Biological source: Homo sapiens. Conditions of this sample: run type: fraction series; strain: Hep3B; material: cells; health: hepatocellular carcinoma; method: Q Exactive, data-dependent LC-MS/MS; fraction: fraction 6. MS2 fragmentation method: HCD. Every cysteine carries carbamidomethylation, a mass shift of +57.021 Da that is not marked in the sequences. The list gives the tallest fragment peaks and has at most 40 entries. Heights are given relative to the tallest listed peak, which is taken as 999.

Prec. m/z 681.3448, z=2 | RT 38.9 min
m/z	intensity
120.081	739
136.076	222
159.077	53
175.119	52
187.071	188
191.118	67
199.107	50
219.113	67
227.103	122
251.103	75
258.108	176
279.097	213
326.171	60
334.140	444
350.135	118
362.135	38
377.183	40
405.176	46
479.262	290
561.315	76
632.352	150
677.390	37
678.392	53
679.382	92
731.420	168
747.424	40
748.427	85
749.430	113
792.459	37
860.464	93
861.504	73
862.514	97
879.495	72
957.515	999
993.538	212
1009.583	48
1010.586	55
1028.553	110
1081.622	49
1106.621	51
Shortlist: {"ADFAPEVAWVTR": 0.99}
Theoretical neutral mass: 1360.6776 Da | Mass error: -1.8 ppm | Matched intensity: 66% | Source protein: Bifunctional glutamate/proline--tRNA ligase (EPRS1, P07814) | Species: Homo sapiens
Identified fragments:
120.081	739	Imm-F
136.076	222	n/a
159.077	53	a_2
175.119	52	y_1
187.071	188	b_2
191.118	67	int(FA-CO)
199.107	50	int(PE-CO)
219.113	67	int(FA)
227.103	122	int(PE)
251.103	75	n/a
258.108	176	n/a
279.097	213	n/a
326.171	60	int(PEV)
334.140	444	b_3
350.135	118	n/a
362.135	38	n/a
377.183	40	a_4
405.176	46	b_4
479.262	290	y_8++
561.315	76	y_4
632.352	150	y_5
677.390	37	n/a
678.392	53	n/a
679.382	92	n/a
731.420	168	y_6
747.424	40	n/a
748.427	85	n/a
749.430	113	n/a
792.459	37	n/a
860.464	93	y_7
861.504	73	n/a
862.514	97	n/a
879.495	72	n/a
957.515	999	y_8
993.538	212	n/a
1009.583	48	n/a
1010.586	55	n/a
1028.553	110	y_9
1081.622	49	n/a
1106.621	51	n/a